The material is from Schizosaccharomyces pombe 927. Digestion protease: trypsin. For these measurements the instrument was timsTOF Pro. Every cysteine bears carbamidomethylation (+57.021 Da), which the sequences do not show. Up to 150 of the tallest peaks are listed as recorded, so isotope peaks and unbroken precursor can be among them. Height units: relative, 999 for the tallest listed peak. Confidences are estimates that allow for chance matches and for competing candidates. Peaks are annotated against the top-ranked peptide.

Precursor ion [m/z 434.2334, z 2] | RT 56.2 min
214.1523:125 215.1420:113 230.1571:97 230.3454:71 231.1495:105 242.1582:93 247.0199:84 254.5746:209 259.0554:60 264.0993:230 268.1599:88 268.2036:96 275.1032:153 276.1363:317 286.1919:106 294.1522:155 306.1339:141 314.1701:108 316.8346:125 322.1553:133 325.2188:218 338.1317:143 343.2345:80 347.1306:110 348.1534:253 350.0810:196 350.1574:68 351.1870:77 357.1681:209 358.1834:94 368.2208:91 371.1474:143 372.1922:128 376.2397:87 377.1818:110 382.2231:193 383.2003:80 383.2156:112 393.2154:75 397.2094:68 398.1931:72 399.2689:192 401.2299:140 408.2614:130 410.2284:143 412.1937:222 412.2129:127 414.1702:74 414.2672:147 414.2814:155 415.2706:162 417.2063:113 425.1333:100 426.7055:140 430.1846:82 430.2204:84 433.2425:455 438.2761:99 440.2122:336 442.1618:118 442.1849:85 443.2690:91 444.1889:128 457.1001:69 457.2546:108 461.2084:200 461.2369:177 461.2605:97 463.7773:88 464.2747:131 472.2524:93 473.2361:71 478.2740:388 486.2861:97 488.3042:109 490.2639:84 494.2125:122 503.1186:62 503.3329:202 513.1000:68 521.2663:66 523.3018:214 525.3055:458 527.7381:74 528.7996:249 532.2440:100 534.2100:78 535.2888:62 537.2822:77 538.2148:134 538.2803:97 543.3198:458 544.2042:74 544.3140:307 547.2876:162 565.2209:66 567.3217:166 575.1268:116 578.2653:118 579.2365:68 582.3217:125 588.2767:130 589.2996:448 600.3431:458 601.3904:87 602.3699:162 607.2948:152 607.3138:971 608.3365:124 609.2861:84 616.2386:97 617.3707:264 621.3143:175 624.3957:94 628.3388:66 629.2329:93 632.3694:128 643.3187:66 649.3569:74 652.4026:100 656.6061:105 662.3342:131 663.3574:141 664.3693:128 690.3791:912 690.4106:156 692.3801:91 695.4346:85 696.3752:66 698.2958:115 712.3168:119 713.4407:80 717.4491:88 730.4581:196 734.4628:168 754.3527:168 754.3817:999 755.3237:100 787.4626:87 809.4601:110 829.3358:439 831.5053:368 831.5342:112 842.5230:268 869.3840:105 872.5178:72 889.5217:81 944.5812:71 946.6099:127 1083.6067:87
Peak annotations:
294.1522 y2
478.2740 y4
607.3138 y5
754.3817 y6
461.2369 b4
276.1363 y2-H2O
343.2345 y3-CH4SO
589.2996 y5-H2O
690.3791 y6-CH4SO
372.1922 b3-H2O
433.2425 a4
Best candidate: LFEALM(ox)K, 99%
Calculated mass: 866.4572 Da; Error: -5.7 ppm; Bond coverage: 5 of 6; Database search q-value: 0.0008